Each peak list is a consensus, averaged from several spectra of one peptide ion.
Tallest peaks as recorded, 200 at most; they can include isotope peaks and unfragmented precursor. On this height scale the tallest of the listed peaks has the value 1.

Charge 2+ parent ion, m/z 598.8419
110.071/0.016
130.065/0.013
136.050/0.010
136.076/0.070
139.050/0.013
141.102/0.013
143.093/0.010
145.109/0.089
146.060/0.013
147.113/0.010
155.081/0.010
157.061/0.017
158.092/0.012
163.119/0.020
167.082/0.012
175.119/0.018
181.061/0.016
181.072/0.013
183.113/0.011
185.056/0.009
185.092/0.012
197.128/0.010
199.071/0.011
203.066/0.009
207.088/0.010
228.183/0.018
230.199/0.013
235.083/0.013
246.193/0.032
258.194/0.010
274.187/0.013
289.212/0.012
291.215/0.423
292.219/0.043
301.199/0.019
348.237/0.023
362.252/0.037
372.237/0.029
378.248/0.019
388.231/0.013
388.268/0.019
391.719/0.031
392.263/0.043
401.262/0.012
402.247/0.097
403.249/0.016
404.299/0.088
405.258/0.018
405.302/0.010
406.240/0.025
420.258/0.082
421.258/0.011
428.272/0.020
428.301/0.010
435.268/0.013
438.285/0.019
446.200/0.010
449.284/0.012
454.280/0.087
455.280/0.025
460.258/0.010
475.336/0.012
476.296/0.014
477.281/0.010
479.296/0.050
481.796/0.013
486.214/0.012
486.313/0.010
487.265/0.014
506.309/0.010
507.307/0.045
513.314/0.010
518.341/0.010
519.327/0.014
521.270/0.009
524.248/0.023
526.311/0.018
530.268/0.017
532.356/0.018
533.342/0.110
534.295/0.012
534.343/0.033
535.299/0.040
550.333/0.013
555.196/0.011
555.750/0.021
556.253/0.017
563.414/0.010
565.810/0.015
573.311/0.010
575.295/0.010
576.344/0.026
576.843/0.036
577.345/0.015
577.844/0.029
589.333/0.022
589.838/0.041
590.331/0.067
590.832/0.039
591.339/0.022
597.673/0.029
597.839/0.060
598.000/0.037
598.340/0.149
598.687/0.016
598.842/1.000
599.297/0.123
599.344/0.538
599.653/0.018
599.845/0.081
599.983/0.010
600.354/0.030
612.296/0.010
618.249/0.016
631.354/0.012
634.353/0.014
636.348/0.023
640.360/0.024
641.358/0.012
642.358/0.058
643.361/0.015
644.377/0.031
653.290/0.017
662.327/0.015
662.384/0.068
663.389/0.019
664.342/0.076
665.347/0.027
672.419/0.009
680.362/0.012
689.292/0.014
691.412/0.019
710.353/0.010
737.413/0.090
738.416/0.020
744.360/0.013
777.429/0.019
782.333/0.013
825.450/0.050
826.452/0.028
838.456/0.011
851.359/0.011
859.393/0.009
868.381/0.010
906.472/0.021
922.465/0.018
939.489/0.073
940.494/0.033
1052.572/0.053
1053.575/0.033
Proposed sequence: [iTRAQ4plex]-LNYEIEK[iTRAQ4plex] (0.99)
Mods: an iTRAQ 4-plex tag on the N-terminus and an iTRAQ 4-plex tag on K7
Elemental formula: C49[13C]6H89N11[15N]2O16
Theoretical neutral mass: 1195.6692 Da
Intensity explained: 59%
Cleavages seen: 6 of 6
Residues the ladder does not order: none
Interpreted peaks: 136.076 [Imm-Y] | 145.109 [cleaved tag] | 230.199 [a1] | 258.194 [b1] | 274.187 [y1-NH3] | 291.215 [y1] | 292.219 [y1 13C] | 372.237 [b2] | 402.247 [y2-H2O] | 403.249 [y2-H2O 13C] | 420.258 [y2] | 421.258 [y2 13C] | 507.307 [a3] | 533.342 [y3] | 534.343 [y3 13C] | 535.299 [b3] | 589.838 [prec-H2O++] | 590.331 [prec-NH3++] | 590.832 [prec-NH3++ 13C] | 591.339 [prec-NH3++ 13C2] | 598.842 [prec++] | 599.344 [prec++ 13C] | 599.845 [prec++ 13C2] | 600.354 [prec++ 13C3] | 636.348 [a4] | 644.377 [y4-H2O] | 662.384 [y4] | 663.389 [y4 13C] | 664.342 [b4] | 665.347 [b4 13C] | 777.429 [b5] | 825.450 [y5] | 826.452 [y5 13C] | 906.472 [b6] | 922.465 [y6-NH3] | 939.489 [y6] | 940.494 [y6 13C]

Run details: Species of origin: Plasmodium falciparum. The data were collected using HCD fragmentation.